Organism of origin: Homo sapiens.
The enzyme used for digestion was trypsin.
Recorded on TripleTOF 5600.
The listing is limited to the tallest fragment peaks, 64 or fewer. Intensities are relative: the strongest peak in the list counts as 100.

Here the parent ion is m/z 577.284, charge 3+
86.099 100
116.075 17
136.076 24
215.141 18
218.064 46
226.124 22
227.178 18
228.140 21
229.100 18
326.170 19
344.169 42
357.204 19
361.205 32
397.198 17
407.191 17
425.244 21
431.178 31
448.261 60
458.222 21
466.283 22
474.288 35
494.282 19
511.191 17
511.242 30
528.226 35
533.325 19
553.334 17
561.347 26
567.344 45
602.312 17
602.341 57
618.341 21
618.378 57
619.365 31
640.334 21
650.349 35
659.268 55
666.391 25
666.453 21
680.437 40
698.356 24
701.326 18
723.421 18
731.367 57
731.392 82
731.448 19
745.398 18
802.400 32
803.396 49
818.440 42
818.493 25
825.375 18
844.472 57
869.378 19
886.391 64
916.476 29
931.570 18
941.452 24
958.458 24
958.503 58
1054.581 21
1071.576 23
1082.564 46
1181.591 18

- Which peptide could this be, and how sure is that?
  {"GC[Carbamidomethyl]VNPMINIEQLWR": "99%"}

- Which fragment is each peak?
  86.099,imm(L/I)
218.064,b2
344.169,y2-NH3
361.205,y2
431.178,b4
474.288,y3
511.191,b5-NH3
528.226,b5
602.341,y4
650.349,y10++
659.268,b6
698.356,y11-H2O++
731.392,y5
844.472,y6
869.378,b8-NH3
886.391,b8
958.503,y7
1054.581,y8-NH3
1071.576,y8

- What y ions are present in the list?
  y2, y3, y4, y5, y6, y7, y8 and y10.

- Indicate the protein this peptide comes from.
  Cleavage stimulation factor subunit 3 (CSTF3, Q12996), residues 175 to 188.

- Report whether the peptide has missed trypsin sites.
  Zero missed sites.

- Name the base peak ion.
  That's imm(L/I) at m/z 86.099, in other words the immonium ion of leucine or isoleucine.